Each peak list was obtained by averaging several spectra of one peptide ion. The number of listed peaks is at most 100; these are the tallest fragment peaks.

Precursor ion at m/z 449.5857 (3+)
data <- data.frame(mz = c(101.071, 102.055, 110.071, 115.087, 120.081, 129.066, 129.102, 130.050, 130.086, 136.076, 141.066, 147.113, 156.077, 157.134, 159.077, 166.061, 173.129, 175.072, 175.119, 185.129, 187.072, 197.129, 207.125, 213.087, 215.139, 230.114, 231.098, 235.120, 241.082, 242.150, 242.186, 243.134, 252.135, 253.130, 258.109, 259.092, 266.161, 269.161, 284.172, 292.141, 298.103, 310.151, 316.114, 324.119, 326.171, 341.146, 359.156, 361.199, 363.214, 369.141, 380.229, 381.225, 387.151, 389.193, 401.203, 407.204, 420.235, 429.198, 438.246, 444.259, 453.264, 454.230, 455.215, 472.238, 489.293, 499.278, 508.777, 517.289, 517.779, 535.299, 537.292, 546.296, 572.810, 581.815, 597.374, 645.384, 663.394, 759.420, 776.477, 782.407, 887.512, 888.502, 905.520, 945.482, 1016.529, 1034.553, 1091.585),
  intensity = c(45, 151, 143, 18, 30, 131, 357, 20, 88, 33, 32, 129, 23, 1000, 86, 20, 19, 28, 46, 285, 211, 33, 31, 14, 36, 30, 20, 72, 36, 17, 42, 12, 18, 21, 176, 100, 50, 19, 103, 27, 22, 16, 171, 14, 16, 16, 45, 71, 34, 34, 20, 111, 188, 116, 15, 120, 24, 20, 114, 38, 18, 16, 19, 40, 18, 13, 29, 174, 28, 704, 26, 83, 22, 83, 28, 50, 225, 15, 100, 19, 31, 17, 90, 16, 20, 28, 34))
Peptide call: ALAGEEIKPGPHK (0.99)
Theoretical neutral mass: 1345.7354 Da
Backbone bonds with an ion: 10 of 12
From protein: Cysteine synthase A (cysK, P0ABK5)
Position in protein: 214-226
Labelled peaks: 101.071 = int. AG-CO; 102.055 = E immonium; 110.071 = H immonium; 129.066 = int. AG; 129.102 = y1-H2O; 130.086 = y1-NH3; 147.113 = y1; 157.134 = a2; 159.077 = int. GE-CO; 185.129 = b2; 187.072 = int. GE; 207.125 = int. PH-CO; 215.139 = int. EI-CO; 231.098 = int. EE-CO; 235.120 = int. PH; 241.082 = int. EE-H2O; 242.150 = int. LAG; 242.186 = int. IK; 243.134 = int. EI; 252.135 = int. PGP; 258.109 = int. AGE; 259.092 = int. EE; 266.161 = y2-H2O; 284.172 = y2; 292.141 = int. GPH; 298.103 = int. GEE-H2O; 316.114 = int. GEE; 363.214 = y3-H2O; 380.229 = y7-NH3^2; 381.225 = y3; 387.151 = int. AGEE; 389.193 = int. PGPH; 420.235 = y4-H2O; 429.198 = int. GEEI; 438.246 = y4; 444.259 = y8-H2O^2; 453.264 = y8^2; 508.777 = y9-H2O^2; 535.299 = y5; 537.292 = y10-H2O^2; 546.296 = y10^2; 572.810 = y11-H2O^2; 581.815 = y11^2; 663.394 = y6; 776.477 = y7; 887.512 = y8-H2O; 888.502 = y8-NH3; 905.520 = y8; 1091.585 = y10

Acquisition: Species sampled: Escherichia coli. Acquired with HCD fragmentation.